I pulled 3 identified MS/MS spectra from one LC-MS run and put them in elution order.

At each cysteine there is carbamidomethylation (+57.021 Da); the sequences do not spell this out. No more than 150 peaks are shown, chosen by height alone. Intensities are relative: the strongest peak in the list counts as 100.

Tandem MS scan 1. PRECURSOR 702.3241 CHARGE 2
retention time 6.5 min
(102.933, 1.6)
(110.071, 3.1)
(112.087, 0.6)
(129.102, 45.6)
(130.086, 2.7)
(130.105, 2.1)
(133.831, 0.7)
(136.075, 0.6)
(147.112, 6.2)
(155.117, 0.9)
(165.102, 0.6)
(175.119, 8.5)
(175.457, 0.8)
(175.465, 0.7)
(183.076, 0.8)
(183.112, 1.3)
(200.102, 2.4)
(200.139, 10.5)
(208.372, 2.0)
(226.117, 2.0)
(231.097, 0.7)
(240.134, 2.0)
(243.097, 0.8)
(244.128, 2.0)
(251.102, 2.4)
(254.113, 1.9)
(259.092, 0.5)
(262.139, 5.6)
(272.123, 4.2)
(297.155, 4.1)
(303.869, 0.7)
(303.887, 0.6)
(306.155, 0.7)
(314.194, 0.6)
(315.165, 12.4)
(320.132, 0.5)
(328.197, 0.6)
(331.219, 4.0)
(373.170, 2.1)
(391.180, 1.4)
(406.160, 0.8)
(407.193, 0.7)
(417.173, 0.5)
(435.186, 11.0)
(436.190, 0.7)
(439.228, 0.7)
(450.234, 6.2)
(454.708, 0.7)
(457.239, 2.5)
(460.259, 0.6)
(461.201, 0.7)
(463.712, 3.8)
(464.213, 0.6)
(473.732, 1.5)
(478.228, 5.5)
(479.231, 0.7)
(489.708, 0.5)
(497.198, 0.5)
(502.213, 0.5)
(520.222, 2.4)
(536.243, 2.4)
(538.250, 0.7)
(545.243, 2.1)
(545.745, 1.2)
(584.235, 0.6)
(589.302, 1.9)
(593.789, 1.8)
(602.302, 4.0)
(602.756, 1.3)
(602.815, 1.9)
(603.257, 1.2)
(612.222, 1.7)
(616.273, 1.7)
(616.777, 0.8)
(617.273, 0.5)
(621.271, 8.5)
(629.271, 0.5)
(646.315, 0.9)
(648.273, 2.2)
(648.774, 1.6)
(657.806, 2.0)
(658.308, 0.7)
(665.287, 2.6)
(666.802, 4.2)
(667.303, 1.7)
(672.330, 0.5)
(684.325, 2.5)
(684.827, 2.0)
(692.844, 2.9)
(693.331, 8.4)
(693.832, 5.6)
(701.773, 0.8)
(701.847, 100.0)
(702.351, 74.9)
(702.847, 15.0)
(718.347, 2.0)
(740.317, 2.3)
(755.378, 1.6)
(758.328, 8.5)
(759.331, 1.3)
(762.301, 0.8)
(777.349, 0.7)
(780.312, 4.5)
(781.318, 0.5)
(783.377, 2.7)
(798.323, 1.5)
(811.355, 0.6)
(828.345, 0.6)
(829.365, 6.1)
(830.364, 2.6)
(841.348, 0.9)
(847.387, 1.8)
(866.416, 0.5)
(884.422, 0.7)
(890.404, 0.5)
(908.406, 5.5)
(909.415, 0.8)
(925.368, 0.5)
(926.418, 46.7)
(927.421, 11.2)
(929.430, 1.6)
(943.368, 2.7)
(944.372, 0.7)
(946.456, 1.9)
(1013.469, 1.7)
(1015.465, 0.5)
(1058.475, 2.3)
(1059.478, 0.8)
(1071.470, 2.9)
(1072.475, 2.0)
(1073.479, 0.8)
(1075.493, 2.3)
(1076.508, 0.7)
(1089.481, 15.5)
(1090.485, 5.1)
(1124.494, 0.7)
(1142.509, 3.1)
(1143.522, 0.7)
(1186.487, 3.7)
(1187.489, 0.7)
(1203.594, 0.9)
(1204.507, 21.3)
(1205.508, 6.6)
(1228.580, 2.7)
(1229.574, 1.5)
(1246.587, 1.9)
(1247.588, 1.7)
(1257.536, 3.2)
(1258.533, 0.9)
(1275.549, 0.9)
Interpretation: AKDYPAHTEEDK
How sure: 99%
Other contenders: -
Mods: none | Backbone bonds with an ion: 11 of 11 | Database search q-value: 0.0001 | Protein's organism: Homo sapiens | Measured neutral mass: 1402.634 Da | Residues the ladder does not order: none
Fragment assignments:
ion	m/z
y1	147.112
y2	262.139
y3	391.180
y4	520.222
y5	621.271
y6	758.328
y7	829.365
y8	926.418
y8^2	463.712
y9	1089.481
y9^2	545.243
y10	1204.507
y10^2	602.756
y11^2	666.802
b2	200.139
b3	315.165
b4	478.228
b6	646.315
b7	783.377
b8	884.422
b9	1013.469
b10	1142.509
b11	1257.536
b11^2	629.271
y1-18	129.102
y1-17	130.086
y2-18	244.128
y3-18	373.170
y4-18	502.213
y6-18	740.317
y7-18	811.355
y8-18	908.406
y8-18^2	454.708
y9-18	1071.470
y9-18^2	536.243
y10-18	1186.487
b2-17	183.112
b3-18	297.155
b4-17	461.201
b8-18	866.416
b10-18	1124.494
a4	450.234
a7	755.378
TE internal	231.097
EE internal	259.092
PAH internal	306.155
KDY internal	407.193
HTEE internal	497.198
PAHTEE internal	665.287
H immonium	110.071
Y immonium	136.075
y1-18 iso1	130.105
y8^2 iso1	464.213
b4 iso1	479.231
y9^2 iso1	545.745
y10^2 iso1	603.257
y11^2 iso1	667.303
y6 iso1	759.331
y7 iso1	830.364
y8-18 iso1	909.415
y8 iso1	927.421
y9 iso1	1090.485
b10 iso1	1143.522
y10-18 iso1	1187.489
y10 iso1	1205.508
b11 iso1	1258.533
Probably mixed in: AQKEVEEEERR (2+), giving y1 175.119, b2 200.102, b3 328.197, y2 331.219, b4 457.239, y3 460.259, y4 589.302, y5 718.347, y6 847.387, y7 946.456, b9 1072.475, y8 1075.493, y9 1203.594, b10 1228.580

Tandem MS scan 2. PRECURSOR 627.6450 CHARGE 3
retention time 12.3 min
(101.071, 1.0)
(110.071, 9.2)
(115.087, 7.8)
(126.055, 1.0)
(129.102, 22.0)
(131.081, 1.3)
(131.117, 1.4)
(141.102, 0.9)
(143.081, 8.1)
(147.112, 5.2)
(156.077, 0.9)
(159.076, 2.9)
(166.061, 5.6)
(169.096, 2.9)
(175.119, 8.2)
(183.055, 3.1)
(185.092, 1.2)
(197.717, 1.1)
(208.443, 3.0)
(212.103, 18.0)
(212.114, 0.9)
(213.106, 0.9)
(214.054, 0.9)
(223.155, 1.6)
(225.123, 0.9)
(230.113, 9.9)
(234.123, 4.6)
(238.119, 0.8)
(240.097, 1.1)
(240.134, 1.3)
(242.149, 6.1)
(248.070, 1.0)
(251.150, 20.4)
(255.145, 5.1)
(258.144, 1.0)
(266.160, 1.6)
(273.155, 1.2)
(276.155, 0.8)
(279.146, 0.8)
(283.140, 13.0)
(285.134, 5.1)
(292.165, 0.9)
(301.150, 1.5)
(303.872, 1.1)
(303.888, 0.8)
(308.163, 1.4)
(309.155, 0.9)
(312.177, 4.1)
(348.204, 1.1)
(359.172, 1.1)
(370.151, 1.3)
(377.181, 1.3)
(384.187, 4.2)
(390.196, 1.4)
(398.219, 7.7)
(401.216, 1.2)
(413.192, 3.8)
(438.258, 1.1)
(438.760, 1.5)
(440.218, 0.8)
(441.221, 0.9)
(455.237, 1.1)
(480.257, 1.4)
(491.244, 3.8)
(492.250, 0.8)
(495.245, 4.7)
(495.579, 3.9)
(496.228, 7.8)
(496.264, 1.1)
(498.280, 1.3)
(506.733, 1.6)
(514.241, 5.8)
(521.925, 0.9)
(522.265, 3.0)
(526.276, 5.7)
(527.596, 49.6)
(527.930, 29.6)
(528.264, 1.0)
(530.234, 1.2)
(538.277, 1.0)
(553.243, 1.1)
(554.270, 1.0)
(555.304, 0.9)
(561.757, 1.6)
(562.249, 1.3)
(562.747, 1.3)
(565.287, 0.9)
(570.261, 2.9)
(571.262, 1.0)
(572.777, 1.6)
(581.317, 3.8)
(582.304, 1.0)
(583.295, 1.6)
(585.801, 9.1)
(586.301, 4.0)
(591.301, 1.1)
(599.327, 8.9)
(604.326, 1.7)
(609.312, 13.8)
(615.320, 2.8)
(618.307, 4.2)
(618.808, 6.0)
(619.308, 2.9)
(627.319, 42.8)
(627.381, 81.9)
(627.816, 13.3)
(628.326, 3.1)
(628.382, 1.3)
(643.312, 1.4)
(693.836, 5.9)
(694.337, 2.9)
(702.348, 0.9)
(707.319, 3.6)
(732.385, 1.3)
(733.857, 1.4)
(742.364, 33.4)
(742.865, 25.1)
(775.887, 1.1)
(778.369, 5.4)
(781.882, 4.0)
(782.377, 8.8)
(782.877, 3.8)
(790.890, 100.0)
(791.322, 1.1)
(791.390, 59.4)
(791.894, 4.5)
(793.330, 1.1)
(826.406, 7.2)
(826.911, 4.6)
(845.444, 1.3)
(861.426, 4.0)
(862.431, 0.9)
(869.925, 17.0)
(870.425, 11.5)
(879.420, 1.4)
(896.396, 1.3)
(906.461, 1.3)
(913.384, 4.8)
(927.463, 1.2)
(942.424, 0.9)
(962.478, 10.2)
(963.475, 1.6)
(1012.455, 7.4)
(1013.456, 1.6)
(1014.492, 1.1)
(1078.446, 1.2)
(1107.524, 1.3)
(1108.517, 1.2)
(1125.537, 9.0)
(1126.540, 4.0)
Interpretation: AASAPPTDRSPQSPSQGAR
How sure: 99%
Other contenders: -
Mods: none | Backbone bonds with an ion: 12 of 18 | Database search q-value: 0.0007 | Protein's organism: Homo sapiens | Measured neutral mass: 1879.913 Da | Residues the ladder does not order: P11-Q12, P14-A18
Fragment assignments:
ion	m/z
y1	175.119
y6	615.320
y6^2	308.163
y7	702.348
y9	927.463
y10	1014.492
y11^2	585.801
y12^2	643.312
y13^2	693.836
y14^2	742.364
y15^2	790.890
y16^2	826.406
y17^2	869.925
b2	143.081
b3	230.113
b4	301.150
y14-17^2	733.857
y15-18^2	781.882
y15-17^2	782.377
b3-18	212.103
b4-18	283.140
a2	115.087
a4	273.155
AS-28 internal	131.081
AP-28 internal	141.102
AS internal	159.076
AP internal	169.096
SP internal	185.092
Q immonium	101.071
b3-18 iso1	213.106
y11^2 iso1	586.301
y13^2 iso1	694.337
y14^2 iso1	742.865
y15-17^2 iso1	782.877
y15^2 iso1	791.390
y15^2 iso2	791.894
y16^2 iso1	826.911
y17^2 iso1	870.425

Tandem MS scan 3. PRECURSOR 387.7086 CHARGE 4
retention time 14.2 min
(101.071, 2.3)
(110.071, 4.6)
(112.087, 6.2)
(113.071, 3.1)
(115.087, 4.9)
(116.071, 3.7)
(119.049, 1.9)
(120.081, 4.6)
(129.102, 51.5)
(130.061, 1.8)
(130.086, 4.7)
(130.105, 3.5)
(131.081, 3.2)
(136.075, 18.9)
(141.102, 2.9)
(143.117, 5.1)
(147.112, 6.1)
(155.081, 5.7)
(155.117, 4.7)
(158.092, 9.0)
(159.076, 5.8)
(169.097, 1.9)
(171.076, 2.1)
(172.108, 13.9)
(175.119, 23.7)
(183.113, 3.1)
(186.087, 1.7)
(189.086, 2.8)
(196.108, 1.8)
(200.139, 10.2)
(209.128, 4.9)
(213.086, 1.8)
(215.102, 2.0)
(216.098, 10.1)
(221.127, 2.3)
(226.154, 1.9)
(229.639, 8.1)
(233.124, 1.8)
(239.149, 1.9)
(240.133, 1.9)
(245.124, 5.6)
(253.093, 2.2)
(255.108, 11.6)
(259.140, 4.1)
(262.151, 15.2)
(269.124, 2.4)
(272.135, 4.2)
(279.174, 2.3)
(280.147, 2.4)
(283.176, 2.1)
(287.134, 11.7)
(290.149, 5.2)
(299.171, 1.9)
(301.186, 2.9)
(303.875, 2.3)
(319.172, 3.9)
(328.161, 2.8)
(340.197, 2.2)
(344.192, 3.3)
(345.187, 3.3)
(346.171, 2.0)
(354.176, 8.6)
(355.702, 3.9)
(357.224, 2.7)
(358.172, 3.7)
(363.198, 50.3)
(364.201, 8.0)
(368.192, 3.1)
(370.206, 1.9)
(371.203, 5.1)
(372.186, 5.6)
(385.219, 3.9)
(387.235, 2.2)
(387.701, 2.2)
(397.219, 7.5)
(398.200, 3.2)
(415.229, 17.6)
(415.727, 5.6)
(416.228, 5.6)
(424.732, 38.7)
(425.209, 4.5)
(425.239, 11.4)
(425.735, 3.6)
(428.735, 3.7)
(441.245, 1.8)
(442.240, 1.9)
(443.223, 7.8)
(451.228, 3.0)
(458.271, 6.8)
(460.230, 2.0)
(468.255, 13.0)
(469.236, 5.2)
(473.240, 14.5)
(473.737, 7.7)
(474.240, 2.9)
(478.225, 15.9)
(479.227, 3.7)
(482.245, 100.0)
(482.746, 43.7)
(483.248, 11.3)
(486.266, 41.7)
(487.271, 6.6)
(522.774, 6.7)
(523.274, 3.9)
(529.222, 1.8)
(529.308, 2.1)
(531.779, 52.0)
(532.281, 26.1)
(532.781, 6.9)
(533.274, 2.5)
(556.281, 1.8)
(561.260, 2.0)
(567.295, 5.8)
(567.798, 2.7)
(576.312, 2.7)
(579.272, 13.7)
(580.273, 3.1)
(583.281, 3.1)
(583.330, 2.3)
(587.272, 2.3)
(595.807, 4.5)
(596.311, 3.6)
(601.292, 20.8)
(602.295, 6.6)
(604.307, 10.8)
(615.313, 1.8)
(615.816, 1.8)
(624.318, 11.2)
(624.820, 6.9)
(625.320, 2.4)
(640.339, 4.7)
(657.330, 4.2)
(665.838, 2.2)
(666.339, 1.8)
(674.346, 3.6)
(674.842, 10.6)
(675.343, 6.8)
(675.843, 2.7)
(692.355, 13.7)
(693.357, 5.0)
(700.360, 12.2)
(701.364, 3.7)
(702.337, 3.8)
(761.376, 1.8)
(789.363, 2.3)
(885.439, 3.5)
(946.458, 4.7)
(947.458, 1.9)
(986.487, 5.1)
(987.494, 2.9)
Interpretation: AKTGGAVDRLTDTSR
How sure: 90%
Other contenders: KATGGAVDRLTDTSR (confidence 5%)
The order of two neighbouring residues is in doubt.
Mods: none | Backbone bonds with an ion: 13 of 14 | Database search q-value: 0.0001 | Protein's organism: Homo sapiens | Measured neutral mass: 1546.805 Da | Residues the ladder does not order: A1-K2
Fragment assignments, taking the likeliest candidate:
ion	m/z
y1	175.119
y2	262.151
y3	363.198
y4	478.225
y5	579.272
y6	692.355
y7^2	424.732
y8^2	482.245
y9^2	531.779
y10^2	567.295
y11^2	595.807
y12^2	624.318
y13^2	674.842
b2	200.139
b3	301.186
b5	415.229
b6	486.266
b8	700.360
b9^2	428.735
y1-17	158.092
y2-17	245.124
y3-18	345.187
y3-17	346.171
y5-18	561.260
y6-18	674.346
y8-17	946.458
y8-18^2	473.240
y9-18^2	522.774
y12-18^2	615.313
y13-18^2	665.838
b2-17	183.113
b3-18	283.176
b4-18	340.197
b5-18	397.219
b5-17	398.200
b6-18	468.255
b6-17	469.236
a5	387.235
a6	458.271
TG-28 internal	131.081
TG internal	159.076
TS-18 internal	171.076
GGA internal	186.087
TS internal	189.086
VD internal	215.102
TGG internal	216.098
DR internal	272.135
TGGA internal	287.134
KTGG internal	344.192
VDR internal	371.203
DRL internal	385.219
AVDR internal	442.240
R-17 immonium	112.087
y3 iso1	364.201
b5 iso1	416.228
y8-18^2 iso1	473.737
y8-18^2 iso2	474.240
y4 iso1	479.227
y8^2 iso1	482.746
y8^2 iso2	483.248
b6 iso1	487.271
y9-18^2 iso1	523.274
y9^2 iso1	532.281
y9^2 iso2	532.781
y10^2 iso1	567.798
y5 iso1	580.273
y11^2 iso1	596.311
y12-18^2 iso1	615.816
y12^2 iso1	624.820
y12^2 iso2	625.320
y13-18^2 iso1	666.339
y13^2 iso1	675.343
y13^2 iso2	675.843
y6 iso1	693.357
b8 iso1	701.364
y8-17 iso1	947.458

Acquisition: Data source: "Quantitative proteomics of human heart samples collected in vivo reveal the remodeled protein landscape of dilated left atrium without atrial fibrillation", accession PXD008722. Sample source (organism): Homo sapiens. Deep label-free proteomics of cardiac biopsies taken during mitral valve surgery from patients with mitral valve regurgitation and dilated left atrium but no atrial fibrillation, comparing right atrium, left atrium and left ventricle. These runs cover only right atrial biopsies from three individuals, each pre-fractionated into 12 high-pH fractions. Sample conditions: material: right atrium biopsy; clinical group: mitral valve regurgitation; fraction: 2. The protein sample was treated with trypsin for digestion. Peptides were fragmented with HCD and the spectra were recorded on Q Exactive.